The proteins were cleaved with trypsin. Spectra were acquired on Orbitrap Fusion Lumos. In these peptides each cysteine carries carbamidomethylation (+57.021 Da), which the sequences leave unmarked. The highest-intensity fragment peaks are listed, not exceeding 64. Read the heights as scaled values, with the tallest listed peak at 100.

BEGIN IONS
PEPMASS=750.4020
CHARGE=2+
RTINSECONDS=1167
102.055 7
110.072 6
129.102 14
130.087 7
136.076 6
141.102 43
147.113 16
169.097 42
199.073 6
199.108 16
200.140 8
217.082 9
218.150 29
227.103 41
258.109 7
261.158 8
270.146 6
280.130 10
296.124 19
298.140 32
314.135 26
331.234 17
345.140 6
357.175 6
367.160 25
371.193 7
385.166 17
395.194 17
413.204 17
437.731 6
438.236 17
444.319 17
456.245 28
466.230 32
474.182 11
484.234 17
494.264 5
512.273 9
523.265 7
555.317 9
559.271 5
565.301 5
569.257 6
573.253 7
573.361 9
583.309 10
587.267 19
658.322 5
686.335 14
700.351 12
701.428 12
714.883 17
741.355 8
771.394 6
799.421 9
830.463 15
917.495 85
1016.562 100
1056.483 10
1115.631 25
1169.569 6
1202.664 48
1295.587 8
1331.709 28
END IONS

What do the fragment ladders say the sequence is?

The precursor at m/z 750.4020 with charge 2+ has a neutral mass of 1498.789 Da.

y ions, from the C-terminus, starting at water plus a proton (19.018):
y1 147.113: +128.095 = K
y2 218.150: +71.037 = A
y3 331.234: +113.084 = L/I
y4 444.319: +113.085 = L/I
y5 573.361: +129.042 = E
y7 830.463: +257.102 = tentatively A + W, or C(+57.02) + P, or E + Q, order unknown
y8 917.495: +87.032 = S
y9 1016.562: +99.067 = V
y10 1115.631: +99.069 = V
y11 1202.664: +87.033 = S
y12 1331.709: +129.045 = E
From the end of the y ladder to the whole peptide (MH+): 168.09 = tentatively A + P, order unknown

b fragments, read from the N-terminus, starting with one proton (1.007):
b2 169.097: +168.090 = tentatively A + P, order unknown
b3 298.140: +129.043 = E
b? 583.309: +285.169 = an unread stretch
b? 1056.483: +473.174 = an unread stretch
b? 1169.569: +113.086 = L/I
Last b -> MH+ - H2O (whole peptide): 312.22 = maybe R + R

From these steps alone: {168.090}ESVVS{257.102}ELLAK. Each L may be isoleucine.

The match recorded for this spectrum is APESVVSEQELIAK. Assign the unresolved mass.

168.090 Da is AP, whose residues add up to 168.090.
257.102 Da is EQ, whose residues add up to 257.101.
Calculated mass 1498.788 Da; observed 1498.789 Da.

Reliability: secure, 99%
Fragment annotation:
ion	m/z
y1	147.113
y2	218.150
y3	331.234
y4	444.319
y5	573.361
y7	830.463
y8	917.495
y9	1016.562
y10	1115.631
y11	1202.664
y12	1331.709
y13(2+)	714.883
b2	169.097
b3	298.140
b6	583.309
b10	1056.483
b11	1169.569
y1-H2O	129.102
y1-NH3	130.087
y2-H2O	200.140
b3-H2O	280.130
b4-H2O	367.160
b5-H2O	466.230
b6-H2O	565.301
a2	141.102
a3	270.146
a6	555.317
internal ES-H2O	199.073
internal PE-CO	199.108
internal ES	217.082
internal PE	227.103
internal EQ	258.109
internal PES-H2O	296.124
internal PES	314.135
internal SEQ	345.140
internal QEL	371.193
internal PESV	413.204
internal SEQE	474.182
internal PESVV	512.273
imm E	102.055